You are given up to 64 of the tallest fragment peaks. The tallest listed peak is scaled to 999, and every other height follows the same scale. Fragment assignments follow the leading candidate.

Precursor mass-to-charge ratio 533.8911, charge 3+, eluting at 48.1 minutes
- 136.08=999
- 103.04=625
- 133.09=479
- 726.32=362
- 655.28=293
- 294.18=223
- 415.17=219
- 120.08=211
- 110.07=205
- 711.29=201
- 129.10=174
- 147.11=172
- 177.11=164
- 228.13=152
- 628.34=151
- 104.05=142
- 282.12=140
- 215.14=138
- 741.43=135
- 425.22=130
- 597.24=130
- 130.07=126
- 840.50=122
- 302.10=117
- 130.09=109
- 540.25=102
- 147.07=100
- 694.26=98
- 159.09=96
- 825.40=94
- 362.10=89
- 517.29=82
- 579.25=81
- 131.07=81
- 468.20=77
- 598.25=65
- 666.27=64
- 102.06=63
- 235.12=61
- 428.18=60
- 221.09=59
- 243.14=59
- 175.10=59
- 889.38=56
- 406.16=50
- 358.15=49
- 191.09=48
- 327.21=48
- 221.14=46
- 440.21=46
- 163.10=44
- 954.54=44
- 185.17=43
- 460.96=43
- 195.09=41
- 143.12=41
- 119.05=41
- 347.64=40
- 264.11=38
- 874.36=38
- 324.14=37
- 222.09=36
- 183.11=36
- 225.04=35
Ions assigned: {"y1": 147.11, "y2": 294.18, "y3": 425.22, "y4": 540.25, "y5": 655.28, "y6": 726.32, "y7": 889.38, "b3": 282.12, "b4": 468.20, "b5": 597.24, "b6": 711.29, "b7": 874.36, "y1-H2O": 129.10, "y1-NH3": 130.09, "b3-H2O": 264.11, "b6-NH3": 694.26, "b6-NH3++": 347.64, "a4": 440.21, "int(GH)": 195.09, "int(ADD)": 302.10, "int(DDM)": 362.10, "immonium E": 102.06, "immonium M": 104.05, "immonium H": 110.07, "immonium F": 120.08, "immonium Y": 136.08, "immonium W": 159.09}
Proposed peptides:
1. SGHWENYADDMFK (99%)
Mods: none | Calculated mass: 1598.6460 Da | Error: +3.4 ppm | Intensity explained: 54% | Bond coverage: 10 of 12 | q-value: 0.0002 | Protein: Threonine--tRNA ligase, mitochondrial (MST1, P07236) | Taxon: Saccharomyces cerevisiae | Measured neutral mass: 1598.651 Da | Residues the ladder does not order: S1-H3

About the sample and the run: The biological material was derived from Saccharomyces cerevisiae. The digest was prepared with trypsin. The fragments were produced by HCD.